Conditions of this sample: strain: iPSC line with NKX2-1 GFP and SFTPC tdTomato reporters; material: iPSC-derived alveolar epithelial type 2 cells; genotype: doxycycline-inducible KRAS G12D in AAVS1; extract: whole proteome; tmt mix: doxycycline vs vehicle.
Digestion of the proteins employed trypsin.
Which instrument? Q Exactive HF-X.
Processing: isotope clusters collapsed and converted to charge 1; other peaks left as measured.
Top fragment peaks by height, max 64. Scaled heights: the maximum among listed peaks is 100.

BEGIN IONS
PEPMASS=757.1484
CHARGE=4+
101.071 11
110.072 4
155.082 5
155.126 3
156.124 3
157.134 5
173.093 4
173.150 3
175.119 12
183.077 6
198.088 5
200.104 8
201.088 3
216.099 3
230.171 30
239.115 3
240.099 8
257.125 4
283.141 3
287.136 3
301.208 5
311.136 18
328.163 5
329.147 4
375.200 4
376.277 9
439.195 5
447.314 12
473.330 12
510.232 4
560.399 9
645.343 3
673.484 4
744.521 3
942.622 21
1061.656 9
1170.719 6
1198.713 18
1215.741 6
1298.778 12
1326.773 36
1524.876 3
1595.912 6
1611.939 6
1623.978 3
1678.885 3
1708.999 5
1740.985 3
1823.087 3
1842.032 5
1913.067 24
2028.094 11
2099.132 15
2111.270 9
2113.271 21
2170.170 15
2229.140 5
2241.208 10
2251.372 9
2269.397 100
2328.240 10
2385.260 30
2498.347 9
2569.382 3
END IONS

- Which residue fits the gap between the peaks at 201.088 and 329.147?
  That is a gap of 128.059, so it matches glutamine (Q) (residue mass 128.059).

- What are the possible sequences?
  * EAQQALGSAAADATEAK(tmt)NK(tmt)AHEAER (confidence 99%)

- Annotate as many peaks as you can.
  - 175.12: y1
- 375.20: y3
- 1611.94: y10
- 1740.99: y11
- 1842.03: y12
- 1913.07: y13
- 2028.09: y14
- 2099.13: y15
- 2170.17: y16
- 2241.21: y17
- 2328.24: y18
- 2498.35: y20
- 2569.38: y21
- 201.09: b2
- 329.15: b3
- 287.14: y2-NH3
- 183.08: b2-H2O
- 311.14: b3-H2O
- 439.20: b4-H2O
- 510.23: b5-H2O
- 173.09: a2
- 198.09: int GSA-H2O
- 216.10: int GSA
- 328.16: int AQQ
- 101.07: imm(Q)
- 110.07: imm(H)
- 230.17: intact tag

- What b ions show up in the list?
  b2 and b3.

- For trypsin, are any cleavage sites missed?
  No cut occurred after K17 and K19, so the count is 2.